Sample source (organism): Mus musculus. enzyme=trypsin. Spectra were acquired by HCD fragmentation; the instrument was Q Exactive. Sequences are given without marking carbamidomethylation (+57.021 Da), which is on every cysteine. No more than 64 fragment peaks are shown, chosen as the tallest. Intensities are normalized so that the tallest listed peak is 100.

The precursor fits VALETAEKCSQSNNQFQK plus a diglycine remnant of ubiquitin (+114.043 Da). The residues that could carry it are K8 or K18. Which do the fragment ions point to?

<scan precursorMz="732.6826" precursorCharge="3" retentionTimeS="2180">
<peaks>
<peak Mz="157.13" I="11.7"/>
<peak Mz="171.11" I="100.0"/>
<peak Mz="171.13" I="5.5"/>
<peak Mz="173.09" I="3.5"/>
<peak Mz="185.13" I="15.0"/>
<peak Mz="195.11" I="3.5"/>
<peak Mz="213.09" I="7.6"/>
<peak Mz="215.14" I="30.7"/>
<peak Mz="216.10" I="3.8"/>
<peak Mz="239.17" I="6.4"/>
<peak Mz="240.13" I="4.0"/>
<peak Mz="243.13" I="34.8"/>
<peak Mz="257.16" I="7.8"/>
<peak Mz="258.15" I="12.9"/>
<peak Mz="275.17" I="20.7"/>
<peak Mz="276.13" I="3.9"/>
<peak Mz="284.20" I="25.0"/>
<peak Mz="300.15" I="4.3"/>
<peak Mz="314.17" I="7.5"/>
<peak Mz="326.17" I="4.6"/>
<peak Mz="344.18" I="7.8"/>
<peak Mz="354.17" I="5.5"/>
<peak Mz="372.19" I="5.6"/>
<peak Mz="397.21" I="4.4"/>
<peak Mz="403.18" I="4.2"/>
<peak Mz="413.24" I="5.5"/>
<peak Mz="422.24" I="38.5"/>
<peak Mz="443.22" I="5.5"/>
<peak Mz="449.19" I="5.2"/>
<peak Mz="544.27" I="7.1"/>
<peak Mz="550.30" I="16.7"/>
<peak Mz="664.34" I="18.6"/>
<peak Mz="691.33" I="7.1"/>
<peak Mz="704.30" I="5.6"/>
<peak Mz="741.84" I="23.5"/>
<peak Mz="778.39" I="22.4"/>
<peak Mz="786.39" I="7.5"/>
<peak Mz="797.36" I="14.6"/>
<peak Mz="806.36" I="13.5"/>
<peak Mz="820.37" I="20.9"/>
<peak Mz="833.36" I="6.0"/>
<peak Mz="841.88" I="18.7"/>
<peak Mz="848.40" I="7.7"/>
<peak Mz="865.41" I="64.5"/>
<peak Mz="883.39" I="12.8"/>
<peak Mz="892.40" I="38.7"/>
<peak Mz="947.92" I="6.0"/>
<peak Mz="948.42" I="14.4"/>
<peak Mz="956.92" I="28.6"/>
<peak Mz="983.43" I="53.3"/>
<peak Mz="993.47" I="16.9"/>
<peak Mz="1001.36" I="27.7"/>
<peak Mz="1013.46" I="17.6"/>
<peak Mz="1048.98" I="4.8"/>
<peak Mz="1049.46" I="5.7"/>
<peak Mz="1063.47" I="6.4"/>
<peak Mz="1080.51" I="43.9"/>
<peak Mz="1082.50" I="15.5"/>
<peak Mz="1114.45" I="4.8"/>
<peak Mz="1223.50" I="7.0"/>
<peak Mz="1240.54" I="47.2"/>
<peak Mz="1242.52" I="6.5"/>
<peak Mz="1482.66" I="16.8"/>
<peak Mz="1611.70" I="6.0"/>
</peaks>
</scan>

The site turns out to be K8: VALETAEK[GG]CSQSNNQFQK. When tested against y7 at 865.41, y9 at 1080.51 and y10 at 1240.54, the placement at K8 holds and the placement at K18 does not.

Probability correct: 0.99
What each peak is:
275.17: y2
422.24: y3
550.30: y4
664.34: y5
778.39: y6
865.41: y7
993.47: y8
1080.51: y9
1240.54: y10
1482.66: y11
741.84: y11++
1611.70: y12
806.36: y12++
841.88: y13++
892.40: y14++
956.92: y15++
1013.46: y16++
1048.98: y17++
171.11: b2
284.20: b3
413.24: b4
257.16: y2-H2O
258.15: y2-NH3
848.40: y7-NH3
1063.47: y9-NH3
1223.50: y10-NH3
797.36: y12-H2O++
833.36: y13-NH3++
883.39: y14-H2O++
947.92: y15-H2O++
948.42: y15-NH3++
157.13: AL-CO internal
173.09: TA internal
185.13: AL internal
215.14: LE-CO internal
216.10: SQ internal
243.13: LE internal
276.13: QF internal
314.17: ALE internal
326.17: LET-H2O internal
344.18: LET internal
354.17: EK[GG]-H2O internal
372.19: EK[GG] internal
403.18: K[GG]C internal
443.22: AEK[GG] internal
544.27: TAEK[GG] internal